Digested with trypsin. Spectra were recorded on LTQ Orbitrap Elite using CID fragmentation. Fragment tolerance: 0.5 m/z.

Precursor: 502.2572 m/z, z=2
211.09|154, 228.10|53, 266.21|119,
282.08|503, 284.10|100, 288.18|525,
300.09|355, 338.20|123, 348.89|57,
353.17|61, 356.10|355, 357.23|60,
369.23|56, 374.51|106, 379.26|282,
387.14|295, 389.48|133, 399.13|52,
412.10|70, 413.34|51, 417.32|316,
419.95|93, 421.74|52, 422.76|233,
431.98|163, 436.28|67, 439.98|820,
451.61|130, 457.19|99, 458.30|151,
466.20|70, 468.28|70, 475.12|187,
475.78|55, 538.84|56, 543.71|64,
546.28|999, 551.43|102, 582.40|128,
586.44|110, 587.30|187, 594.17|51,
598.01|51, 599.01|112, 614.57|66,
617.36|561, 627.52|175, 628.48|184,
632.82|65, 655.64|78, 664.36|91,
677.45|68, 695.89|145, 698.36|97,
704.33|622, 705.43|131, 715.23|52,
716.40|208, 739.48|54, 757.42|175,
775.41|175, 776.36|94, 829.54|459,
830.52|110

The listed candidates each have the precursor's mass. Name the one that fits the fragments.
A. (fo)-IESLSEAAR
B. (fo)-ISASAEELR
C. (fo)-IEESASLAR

B: (fo)-ISASAEELR.

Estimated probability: 90%
What each peak is: {"288.18": "y2", "417.32": "y3", "546.28": "y4", "617.36": "y5", "704.33": "y6", "775.41": "y7", "431.98": "y8(2+)", "300.09": "b3", "387.14": "b4", "458.30": "b5", "587.30": "b6", "716.40": "b7", "829.54": "b8", "757.42": "y7-H2O", "211.09": "b2-H2O", "282.08": "b3-H2O", "369.23": "b4-H2O", "698.36": "b7-H2O", "705.43": "y6 isotope", "776.36": "y7 isotope", "830.52": "b8 isotope"}